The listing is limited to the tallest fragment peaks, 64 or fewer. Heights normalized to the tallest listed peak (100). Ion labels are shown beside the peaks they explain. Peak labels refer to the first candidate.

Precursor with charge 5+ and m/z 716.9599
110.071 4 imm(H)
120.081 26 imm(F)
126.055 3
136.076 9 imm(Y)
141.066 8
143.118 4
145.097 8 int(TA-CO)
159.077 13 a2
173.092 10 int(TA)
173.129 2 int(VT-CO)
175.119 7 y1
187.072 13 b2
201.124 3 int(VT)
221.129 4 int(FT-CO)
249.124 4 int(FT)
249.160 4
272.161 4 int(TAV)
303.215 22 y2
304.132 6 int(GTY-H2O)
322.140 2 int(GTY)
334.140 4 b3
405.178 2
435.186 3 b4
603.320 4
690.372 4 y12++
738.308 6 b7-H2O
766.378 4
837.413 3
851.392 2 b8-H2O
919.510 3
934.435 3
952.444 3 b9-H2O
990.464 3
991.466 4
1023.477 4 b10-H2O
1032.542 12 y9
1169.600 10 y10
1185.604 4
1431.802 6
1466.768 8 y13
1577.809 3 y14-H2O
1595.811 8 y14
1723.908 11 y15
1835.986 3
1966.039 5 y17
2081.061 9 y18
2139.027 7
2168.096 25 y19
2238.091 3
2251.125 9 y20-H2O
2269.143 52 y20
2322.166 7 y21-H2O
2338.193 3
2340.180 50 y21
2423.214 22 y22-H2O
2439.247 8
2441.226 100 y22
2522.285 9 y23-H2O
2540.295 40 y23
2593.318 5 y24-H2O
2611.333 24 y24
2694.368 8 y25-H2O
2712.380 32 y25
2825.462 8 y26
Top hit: GEFTGTYITAVTATSN[+0.9840]EIKESPLHGTQNTIN[+0.9840]KR 80% / GEFTGTYITAVTATSN[+0.9840]EIKESPLHGTQ[+0.9840]NTINKR 10% / GEFTGTYITAVTATSN[+0.9840]EIKESPLHGTQN[+0.9840]TINKR 10%

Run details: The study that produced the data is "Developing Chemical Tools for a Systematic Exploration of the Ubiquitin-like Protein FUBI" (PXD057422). Sample source (organism): Homo sapiens. Sample details: strain: HEK293T; material: cell lysate pulldown; extract: neutravidin affinity pulldown. Digestion: trypsin. Data were collected on Orbitrap Exploris 480. These are deconvoluted peaks, so an ion of higher charge, the precursor included, can appear at its 1+ m/z.